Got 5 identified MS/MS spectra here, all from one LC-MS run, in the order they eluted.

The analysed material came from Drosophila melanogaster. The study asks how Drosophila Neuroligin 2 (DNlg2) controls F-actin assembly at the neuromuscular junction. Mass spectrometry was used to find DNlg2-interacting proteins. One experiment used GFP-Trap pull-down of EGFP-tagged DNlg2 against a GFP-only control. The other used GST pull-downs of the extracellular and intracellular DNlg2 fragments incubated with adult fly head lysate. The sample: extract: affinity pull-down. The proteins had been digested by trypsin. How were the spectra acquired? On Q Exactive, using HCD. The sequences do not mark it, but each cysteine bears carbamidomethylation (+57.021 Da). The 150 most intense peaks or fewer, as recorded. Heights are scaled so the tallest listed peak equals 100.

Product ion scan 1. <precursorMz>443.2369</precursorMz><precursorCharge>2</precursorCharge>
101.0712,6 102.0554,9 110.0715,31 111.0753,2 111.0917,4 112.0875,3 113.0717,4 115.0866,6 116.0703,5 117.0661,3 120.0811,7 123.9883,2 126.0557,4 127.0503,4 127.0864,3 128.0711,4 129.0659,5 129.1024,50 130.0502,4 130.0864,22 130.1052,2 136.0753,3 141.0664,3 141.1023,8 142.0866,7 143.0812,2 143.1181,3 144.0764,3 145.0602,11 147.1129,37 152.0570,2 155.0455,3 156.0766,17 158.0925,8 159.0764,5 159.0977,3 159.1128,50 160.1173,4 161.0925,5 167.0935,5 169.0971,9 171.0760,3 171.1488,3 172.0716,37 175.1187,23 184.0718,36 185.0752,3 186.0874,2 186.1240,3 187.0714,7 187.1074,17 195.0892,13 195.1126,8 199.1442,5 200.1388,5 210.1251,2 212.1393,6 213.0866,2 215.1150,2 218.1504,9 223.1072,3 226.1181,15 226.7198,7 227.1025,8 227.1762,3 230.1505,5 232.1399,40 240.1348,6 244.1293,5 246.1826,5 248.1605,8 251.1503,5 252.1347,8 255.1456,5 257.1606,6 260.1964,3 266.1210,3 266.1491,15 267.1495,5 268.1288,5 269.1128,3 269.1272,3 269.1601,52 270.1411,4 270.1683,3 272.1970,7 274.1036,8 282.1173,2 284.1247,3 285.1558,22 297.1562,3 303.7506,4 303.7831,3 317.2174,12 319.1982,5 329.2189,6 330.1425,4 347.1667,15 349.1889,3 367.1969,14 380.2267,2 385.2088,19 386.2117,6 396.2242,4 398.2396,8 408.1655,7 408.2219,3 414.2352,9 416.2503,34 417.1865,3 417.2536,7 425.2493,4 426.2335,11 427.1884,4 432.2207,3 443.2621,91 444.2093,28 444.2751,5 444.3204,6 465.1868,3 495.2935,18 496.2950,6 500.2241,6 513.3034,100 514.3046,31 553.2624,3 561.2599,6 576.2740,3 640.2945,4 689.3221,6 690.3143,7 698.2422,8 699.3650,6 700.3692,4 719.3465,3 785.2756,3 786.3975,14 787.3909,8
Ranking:
1) VSGEPPATK, 99%
Fragment matches: 147.1129 y1, 248.1605 y2, 319.1982 y3, 416.2503 y4, 513.3034 y5, 699.3650 y7, 786.3975 y8, 187.1074 b2, 244.1293 b3, 129.1024 y1-H2O, 130.0864 y1-NH3, 230.1505 y2-H2O, 398.2396 y4-H2O, 495.2935 y5-H2O, 169.0971 b2-H2O, 226.1181 b3-H2O, 159.1128 a2, 266.1491 int. PPA, 274.1036 int. SGE, 284.1247 int. GEP, 367.1969 int. PPAT, 102.0554 E immonium, 130.1052 y1-H2O M+1, 160.1173 a2 M+1, 267.1495 int. PPA M+1, 417.2536 y4 M+1, 496.2950 y5-H2O M+1, 514.3046 y5 M+1, 700.3692 y7 M+1

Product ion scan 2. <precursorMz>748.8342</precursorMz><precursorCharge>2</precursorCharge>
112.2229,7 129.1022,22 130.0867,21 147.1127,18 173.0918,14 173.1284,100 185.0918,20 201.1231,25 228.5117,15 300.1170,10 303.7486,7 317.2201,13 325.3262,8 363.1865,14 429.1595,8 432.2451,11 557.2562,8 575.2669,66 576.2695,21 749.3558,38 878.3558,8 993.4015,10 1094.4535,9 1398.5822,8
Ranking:
1) TVTTTDSSEPDSEK, 90%
Fragment matches: 147.1127 y1, 363.1865 y3, 575.2669 y5, 993.4015 y9, 1094.4535 y10, 201.1231 b2, 129.1022 y1-H2O, 130.0867 y1-NH3, 557.2562 y5-H2O, 173.1284 a2, 300.1170 int. PDS, 429.1595 int. SEPD, 576.2695 y5 M+1

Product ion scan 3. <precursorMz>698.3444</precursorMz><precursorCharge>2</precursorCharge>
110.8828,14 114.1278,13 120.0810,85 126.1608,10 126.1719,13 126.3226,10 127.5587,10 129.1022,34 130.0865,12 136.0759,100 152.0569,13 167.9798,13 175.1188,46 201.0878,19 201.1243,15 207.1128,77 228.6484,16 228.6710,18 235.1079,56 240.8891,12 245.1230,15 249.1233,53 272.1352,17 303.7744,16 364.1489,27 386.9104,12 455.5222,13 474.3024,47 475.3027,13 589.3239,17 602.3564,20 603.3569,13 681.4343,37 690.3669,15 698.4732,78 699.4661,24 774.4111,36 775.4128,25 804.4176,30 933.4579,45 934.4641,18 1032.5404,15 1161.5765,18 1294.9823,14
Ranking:
1) YAEVENTDIVSR, 99%
Fragment matches: 175.1188 y1, 474.3024 y4, 589.3239 y5, 690.3669 y6, 804.4176 y7, 933.4579 y8, 1032.5404 y9, 1161.5765 y10, 235.1079 b2, 364.1489 b3, 245.1230 y2-NH3, 207.1128 a2, 201.0878 int. AE, 136.0759 Y immonium, 475.3027 y4 M+1, 934.4641 y8 M+1

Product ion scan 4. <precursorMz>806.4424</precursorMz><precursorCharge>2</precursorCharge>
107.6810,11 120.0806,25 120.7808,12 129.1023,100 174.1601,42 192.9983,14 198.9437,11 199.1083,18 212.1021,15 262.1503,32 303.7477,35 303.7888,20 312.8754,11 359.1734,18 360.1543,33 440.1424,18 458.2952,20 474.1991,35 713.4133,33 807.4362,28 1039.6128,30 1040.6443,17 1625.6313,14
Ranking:
1) NPFDVPTKPGTPTIK, 90%
Fragment matches: 458.2952 y4, 713.4133 y7, 1039.6128 y10, 212.1021 b2, 359.1734 b3, 474.1991 b4, 129.1023 y1-H2O, 360.1543 int. PFD, 120.0806 F immonium

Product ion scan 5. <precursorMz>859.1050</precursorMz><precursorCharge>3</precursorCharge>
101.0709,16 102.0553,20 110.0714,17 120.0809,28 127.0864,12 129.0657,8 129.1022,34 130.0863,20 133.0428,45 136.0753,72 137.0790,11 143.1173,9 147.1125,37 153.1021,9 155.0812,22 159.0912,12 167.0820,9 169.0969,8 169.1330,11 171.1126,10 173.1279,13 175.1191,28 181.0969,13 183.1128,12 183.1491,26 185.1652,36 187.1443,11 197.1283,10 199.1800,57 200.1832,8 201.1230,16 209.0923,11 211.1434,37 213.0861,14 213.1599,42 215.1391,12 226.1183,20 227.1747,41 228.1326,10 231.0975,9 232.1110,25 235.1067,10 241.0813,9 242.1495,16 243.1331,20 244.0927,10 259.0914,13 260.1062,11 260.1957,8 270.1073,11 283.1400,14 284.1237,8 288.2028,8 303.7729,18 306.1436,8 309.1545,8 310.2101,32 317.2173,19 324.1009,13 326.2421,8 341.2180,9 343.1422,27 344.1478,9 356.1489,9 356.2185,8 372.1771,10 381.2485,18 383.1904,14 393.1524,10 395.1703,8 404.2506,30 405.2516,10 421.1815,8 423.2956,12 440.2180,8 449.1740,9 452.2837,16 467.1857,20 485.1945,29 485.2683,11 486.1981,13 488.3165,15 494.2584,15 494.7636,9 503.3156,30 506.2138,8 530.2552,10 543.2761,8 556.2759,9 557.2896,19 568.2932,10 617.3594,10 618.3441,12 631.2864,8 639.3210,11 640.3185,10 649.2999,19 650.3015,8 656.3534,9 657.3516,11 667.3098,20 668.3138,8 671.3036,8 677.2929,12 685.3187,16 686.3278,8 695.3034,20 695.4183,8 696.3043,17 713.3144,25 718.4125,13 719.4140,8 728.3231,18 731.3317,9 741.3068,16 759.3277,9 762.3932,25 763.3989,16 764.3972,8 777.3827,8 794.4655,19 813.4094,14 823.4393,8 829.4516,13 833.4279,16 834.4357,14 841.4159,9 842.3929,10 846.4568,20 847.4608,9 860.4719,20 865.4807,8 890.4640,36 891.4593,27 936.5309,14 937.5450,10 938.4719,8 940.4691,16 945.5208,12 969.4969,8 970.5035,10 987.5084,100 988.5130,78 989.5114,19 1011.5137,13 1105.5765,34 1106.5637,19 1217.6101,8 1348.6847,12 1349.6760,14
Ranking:
1) LLEEPLVAAYCVTEPGAGSDVSGIK, 99%
Fragment matches: 147.1125 y1, 260.1957 y2, 317.2173 y3, 404.2506 y4, 503.3156 y5, 618.3441 y6, 762.3932 y8, 833.4279 y9, 890.4640 y10, 987.5084 y11, 494.2584 y11++, 1217.6101 y13, 227.1747 b2, 356.2185 b3, 794.4655 b7, 936.5309 b9, 129.1022 y1-H2O, 130.0863 y1-NH3, 969.4969 y11-H2O, 199.1800 a2, 226.1183 int. PGA, 242.1495 int. VAA, 283.1400 int. PGAG, 284.1237 int. EPG, 306.1436 int. AAY, 310.2101 int. PLV, 372.1771 int. LEE, 381.2485 int. PLVA, 452.2837 int. PLVAA, 485.1945 int. PGAGSD, 102.0553 E immonium, 133.0428 C(cam) immonium, 136.0753 Y immonium, 137.0790 Y immonium M+1, 200.1832 a2 M+1, 405.2516 y4 M+1, 486.1981 int. PGAGSD M+1, 494.7636 y11++ M+1, 763.3989 y8 M+1, 764.3972 y8 M+2, 834.4357 y9 M+1, 891.4593 y10 M+1, 970.5035 y11-H2O M+1, 988.5130 y11 M+1, 989.5114 y11 M+2